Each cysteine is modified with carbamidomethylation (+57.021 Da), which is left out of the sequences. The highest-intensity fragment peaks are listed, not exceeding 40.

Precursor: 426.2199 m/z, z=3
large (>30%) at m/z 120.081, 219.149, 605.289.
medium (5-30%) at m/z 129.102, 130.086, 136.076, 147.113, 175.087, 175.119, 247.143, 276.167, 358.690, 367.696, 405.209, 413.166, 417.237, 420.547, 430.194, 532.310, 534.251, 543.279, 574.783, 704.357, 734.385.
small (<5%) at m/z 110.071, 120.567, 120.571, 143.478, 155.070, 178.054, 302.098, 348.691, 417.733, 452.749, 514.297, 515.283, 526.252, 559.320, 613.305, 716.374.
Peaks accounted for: y1 147.113, y4 532.310, y5 734.385, y5 2+ 367.696, y7 2+ 452.749, y9 2+ 574.783, b4 430.194, b5 543.279, y1-H2O 129.102, y1-NH3 130.086, y4-H2O 514.297, y4-NH3 515.283, y5-H2O 716.374, y5-H2O 2+ 358.690, b4-NH3 413.166, b5-NH3 526.252, parent-NH3 3+ 420.547, DEG internal 302.098
Leading candidate: KDEGIW[Oxidation]EQKK
Assignment confidence: 0.90
Mods: oxidation on W6
Formula: C56H89N15O19
Calculated monoisotopic mass: 1275.6459 Da
Explained intensity: 30%
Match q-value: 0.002
Protein: Mitotic chromosome and X-chromosome-associated protein mix-1 (mix-1, Q09591)
Taxon: Caenorhabditis elegans
Observed mass: 1275.638 Da
Order not fixed by the main ion series: D2-E3, E7-K9

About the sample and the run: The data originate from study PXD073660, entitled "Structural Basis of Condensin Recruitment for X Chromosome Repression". The origin of the sample is Caenorhabditis elegans. Sample details: treatment: BS3 cross-linking; dose: 0.5 mM BS3; extract: in-gel trypsin digest of cross-linked bands. The peptides result from digestion with trypsin. MS used: Orbitrap Ascend.